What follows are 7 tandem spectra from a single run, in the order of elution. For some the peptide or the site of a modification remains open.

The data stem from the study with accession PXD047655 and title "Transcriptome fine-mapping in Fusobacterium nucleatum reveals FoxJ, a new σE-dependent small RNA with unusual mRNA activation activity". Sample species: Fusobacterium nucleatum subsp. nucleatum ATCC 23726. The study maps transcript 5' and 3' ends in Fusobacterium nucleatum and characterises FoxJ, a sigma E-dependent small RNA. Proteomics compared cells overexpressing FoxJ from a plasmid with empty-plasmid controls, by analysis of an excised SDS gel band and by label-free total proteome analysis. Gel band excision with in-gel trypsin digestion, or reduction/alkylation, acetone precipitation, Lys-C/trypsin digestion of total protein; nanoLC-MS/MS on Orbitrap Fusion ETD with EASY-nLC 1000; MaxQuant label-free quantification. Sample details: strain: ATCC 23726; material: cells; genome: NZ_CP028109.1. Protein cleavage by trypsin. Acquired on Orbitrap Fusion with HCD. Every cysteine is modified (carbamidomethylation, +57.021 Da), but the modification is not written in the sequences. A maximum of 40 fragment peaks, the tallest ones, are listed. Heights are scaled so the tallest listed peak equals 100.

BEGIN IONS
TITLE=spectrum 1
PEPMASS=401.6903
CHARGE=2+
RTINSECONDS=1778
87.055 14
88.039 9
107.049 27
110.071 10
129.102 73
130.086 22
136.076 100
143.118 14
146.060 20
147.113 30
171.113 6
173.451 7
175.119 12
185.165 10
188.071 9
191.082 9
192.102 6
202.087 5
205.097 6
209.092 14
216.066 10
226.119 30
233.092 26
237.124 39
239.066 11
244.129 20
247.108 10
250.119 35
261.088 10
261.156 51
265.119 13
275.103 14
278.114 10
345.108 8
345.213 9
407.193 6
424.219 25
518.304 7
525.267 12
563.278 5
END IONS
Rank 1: unknown

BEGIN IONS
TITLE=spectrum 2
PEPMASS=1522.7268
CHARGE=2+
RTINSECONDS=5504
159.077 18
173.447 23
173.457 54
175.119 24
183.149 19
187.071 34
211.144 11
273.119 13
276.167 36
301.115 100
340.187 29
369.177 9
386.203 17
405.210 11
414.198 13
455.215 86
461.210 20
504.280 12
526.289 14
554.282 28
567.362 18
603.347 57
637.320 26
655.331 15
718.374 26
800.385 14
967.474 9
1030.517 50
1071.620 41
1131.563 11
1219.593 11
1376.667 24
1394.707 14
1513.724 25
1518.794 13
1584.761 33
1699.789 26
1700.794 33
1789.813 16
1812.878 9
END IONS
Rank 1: none found

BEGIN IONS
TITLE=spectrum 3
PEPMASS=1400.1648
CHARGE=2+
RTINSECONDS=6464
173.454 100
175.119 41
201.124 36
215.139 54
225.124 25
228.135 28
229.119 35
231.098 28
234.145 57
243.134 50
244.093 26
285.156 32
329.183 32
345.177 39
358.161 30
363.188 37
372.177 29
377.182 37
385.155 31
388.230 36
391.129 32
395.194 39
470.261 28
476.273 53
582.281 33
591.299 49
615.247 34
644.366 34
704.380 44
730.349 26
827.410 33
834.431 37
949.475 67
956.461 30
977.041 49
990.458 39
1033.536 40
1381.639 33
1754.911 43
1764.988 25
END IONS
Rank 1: unassigned
Seems to contain ions of: ELCTELTNLYNNNNASLELDLESK/2 at m/z 1399.17, with 234.145 [y2], 243.134 [b2], 363.188 [y3], 476.273 [y4], 591.299 [y5], 704.380 [y6], 1033.536 [y9]

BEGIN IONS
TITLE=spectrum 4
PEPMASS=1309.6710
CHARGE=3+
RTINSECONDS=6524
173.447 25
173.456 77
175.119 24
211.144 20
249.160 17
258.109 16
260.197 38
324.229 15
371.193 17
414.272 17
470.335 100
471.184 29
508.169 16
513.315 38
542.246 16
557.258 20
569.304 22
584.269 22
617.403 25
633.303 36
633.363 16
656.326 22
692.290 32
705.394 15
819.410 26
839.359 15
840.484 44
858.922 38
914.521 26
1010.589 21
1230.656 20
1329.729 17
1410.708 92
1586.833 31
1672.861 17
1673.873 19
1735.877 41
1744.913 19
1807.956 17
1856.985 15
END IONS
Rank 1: unknown

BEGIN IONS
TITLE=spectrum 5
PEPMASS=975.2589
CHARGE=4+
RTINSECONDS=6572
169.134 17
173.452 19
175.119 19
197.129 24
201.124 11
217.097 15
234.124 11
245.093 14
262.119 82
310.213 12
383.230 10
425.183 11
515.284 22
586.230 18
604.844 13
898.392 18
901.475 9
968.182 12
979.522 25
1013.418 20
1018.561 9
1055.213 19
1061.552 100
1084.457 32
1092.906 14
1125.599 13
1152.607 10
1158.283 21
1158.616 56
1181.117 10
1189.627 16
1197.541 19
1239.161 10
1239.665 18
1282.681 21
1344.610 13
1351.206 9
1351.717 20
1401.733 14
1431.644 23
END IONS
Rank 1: not identified

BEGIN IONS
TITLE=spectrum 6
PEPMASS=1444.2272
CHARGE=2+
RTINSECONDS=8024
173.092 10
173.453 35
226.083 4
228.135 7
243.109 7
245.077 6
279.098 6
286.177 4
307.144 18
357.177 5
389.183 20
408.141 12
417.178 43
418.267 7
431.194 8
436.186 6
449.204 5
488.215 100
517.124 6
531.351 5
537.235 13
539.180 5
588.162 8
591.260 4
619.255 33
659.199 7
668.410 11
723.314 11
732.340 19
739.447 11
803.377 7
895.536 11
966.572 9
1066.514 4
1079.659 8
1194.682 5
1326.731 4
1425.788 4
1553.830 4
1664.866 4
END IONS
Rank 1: (pyro)-QTGFAMLATNSVQEVM(ox)DLGGVAHLSALK
ID confidence: 0.90
Explained intensity: 60%
Bonds covered: 10 of 27
Peak annotations: 488.215 [b5], 417.178 [b4], 619.255 [b6], 389.183 [a4], 732.340 [b7], 668.410 [y6], 739.447 [y7], 895.536 [y9], 173.092 [internal AT], 418.267 [y4], 803.377 [b8], 228.135 [internal VQ], 531.351 [y5], 357.177 [internal VQE], 286.177 [internal LAT], 591.260 [a6]

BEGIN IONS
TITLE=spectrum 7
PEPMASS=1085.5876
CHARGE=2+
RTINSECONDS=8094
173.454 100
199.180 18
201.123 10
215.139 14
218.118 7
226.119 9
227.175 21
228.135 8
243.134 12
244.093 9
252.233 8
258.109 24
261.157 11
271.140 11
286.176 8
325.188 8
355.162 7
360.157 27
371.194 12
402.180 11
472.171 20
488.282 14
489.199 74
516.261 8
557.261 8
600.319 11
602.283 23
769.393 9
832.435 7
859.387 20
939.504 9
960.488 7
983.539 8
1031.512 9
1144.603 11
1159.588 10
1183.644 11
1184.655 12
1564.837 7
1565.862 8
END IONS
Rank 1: none found